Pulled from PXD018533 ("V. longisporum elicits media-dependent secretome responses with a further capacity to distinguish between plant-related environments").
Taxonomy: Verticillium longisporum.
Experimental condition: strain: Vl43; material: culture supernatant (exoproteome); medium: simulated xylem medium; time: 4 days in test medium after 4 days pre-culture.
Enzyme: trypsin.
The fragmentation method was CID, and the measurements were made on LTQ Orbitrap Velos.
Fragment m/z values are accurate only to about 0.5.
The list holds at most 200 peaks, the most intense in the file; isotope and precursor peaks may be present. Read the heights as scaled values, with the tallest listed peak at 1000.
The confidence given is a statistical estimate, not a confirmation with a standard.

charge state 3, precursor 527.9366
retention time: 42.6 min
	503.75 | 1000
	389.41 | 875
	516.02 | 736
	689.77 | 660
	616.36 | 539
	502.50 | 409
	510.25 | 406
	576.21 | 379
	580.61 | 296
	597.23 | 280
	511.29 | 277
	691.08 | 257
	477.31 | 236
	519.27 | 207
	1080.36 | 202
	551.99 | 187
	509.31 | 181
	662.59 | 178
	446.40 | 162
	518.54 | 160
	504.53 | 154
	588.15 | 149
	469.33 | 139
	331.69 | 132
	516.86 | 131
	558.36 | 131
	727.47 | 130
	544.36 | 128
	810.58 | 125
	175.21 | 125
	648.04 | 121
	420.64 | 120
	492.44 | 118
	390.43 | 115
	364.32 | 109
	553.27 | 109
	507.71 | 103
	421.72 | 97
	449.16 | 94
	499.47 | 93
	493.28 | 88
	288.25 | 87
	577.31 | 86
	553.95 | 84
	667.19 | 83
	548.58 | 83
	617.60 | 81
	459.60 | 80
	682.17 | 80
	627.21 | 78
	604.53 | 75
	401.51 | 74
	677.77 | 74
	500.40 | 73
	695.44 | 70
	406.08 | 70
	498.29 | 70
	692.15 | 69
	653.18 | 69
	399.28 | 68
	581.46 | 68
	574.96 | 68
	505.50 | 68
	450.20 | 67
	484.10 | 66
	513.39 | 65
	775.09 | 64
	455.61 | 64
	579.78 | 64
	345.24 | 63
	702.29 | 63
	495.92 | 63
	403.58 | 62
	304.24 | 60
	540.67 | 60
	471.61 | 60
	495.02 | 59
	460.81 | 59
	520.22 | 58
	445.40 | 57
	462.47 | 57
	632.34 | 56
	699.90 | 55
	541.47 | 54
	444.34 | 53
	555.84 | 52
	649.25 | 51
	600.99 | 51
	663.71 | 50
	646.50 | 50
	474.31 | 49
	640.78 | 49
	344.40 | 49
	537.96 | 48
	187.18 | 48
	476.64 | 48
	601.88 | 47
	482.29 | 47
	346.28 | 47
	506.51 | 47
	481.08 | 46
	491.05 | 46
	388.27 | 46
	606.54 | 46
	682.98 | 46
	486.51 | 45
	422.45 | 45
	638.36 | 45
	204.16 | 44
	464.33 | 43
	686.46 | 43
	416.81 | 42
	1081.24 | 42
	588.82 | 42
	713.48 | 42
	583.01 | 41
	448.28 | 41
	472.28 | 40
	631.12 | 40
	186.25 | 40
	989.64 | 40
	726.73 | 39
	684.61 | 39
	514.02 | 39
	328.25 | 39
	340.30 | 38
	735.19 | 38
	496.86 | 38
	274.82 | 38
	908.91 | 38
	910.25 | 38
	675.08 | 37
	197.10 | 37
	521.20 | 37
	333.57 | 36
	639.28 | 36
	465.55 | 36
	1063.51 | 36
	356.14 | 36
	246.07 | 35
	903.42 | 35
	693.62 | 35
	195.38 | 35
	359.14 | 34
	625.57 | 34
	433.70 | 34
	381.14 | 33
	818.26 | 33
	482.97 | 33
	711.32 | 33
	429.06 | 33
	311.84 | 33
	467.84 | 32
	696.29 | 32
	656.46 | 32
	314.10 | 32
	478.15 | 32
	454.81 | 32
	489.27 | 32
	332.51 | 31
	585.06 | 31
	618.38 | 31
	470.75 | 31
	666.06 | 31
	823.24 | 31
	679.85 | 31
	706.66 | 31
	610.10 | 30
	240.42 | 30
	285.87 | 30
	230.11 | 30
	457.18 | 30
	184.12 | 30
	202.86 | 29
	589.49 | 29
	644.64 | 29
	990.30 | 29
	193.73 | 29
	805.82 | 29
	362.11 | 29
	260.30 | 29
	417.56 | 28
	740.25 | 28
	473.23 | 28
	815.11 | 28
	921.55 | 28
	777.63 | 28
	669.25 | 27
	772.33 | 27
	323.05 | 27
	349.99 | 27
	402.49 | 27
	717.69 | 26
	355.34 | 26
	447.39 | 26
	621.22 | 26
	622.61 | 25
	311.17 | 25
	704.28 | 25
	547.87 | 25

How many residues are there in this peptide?
Length: 13 residues.

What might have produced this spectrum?
ISYIVDNDC[Carbamidomethyl]ITIR, 0.99

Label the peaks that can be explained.
175.21 -> y1; 288.25 -> y2; 502.50 -> y4; 662.59 -> y5; 331.69 -> y5^2; 446.40 -> y7^2; 503.75 -> y8^2; 553.27 -> y9^2; 364.32 -> b3; 477.31 -> b4; 576.21 -> b5; 1080.36 -> b9; 597.23 -> b10^2; 648.04 -> b11^2; 558.36 -> b5-H2O; 389.41 -> y3 or y6^2; 478.15 -> b4 isotope; 577.31 -> b5 isotope; 663.71 -> y5 isotope; 1081.24 -> b9 isotope

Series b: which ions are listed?
b3, b4, b5, b9, b10 and b11.